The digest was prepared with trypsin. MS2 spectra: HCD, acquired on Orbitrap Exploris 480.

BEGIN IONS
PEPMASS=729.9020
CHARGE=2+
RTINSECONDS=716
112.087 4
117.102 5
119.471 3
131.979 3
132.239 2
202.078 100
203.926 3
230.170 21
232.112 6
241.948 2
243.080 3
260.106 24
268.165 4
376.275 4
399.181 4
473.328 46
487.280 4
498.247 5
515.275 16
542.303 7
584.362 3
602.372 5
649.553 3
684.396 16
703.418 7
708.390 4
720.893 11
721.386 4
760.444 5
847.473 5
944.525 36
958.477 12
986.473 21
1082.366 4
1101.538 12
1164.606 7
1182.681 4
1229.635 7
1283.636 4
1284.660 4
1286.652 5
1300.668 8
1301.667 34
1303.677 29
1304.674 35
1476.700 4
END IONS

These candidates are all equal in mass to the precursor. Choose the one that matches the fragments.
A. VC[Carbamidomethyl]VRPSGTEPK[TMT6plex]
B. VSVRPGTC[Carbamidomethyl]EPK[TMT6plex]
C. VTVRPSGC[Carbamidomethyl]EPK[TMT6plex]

A, VC[Carbamidomethyl]VRPSGTEPK[TMT6plex]. The matched b and y ions number 10 for A, 4 for B and 4 for C.

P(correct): 0.99
Fragment matches: 112.087 Imm-R-NH3, 230.170 cleaved tag, 232.112 a(2), 260.106 b(2), 376.275 y(1), 473.328 y(2), 487.280 a(4), 498.247 b(4)-NH3, 515.275 b(4), 542.303 y(8)-NH3^2+, 584.362 y(3)-H2O, 602.372 y(3), 703.418 y(4), 720.893 parent-H2O^2+, 721.386 parent-NH3^2+, 760.444 y(5), 847.473 y(6), 944.525 y(7), 958.477 a(9), 986.473 b(9)